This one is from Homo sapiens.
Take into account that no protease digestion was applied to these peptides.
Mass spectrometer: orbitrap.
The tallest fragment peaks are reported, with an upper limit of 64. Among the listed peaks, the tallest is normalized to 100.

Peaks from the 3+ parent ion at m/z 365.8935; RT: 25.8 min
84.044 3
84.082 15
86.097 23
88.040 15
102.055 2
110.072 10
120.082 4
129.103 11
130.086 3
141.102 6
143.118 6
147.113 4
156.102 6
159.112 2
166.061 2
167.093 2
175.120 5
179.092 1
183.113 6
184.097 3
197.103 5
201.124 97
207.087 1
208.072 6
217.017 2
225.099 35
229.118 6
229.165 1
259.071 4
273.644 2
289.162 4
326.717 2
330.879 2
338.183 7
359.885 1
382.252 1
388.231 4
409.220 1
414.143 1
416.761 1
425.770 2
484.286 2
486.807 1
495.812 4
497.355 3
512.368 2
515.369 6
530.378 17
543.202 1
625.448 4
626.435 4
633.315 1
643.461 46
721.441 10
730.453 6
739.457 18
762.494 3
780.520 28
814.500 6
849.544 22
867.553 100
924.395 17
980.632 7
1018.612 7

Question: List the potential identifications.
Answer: DISHLVRKK
Posterior probability: 99%

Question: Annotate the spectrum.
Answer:
84.082	imm. K-NH3
86.097	imm. L/I
88.040	a1
110.072	imm. H
129.103	y1-H2O
130.086	y1-NH3
147.113	y1
197.103	internal-SH-CO
201.124	a2
207.087	internal-SH-H2O
225.099	internal-SH
229.118	b2
338.183	internal-ISH
359.885	precursor-H2O+++
382.252	y6-NH3++
425.770	y7-NH3++
497.355	internal-LVRK
512.368	y4-H2O
530.378	y4
626.435	y5-NH3
643.461	y5
780.520	y6
849.544	y7-H2O
867.553	y7
980.632	y8

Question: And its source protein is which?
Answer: Nuclear autoantigenic sperm protein (NASP, P49321), residues 711 to 719.

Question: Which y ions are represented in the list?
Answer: y1, y4, y5, y6, y7 and y8.

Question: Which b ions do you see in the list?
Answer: b2.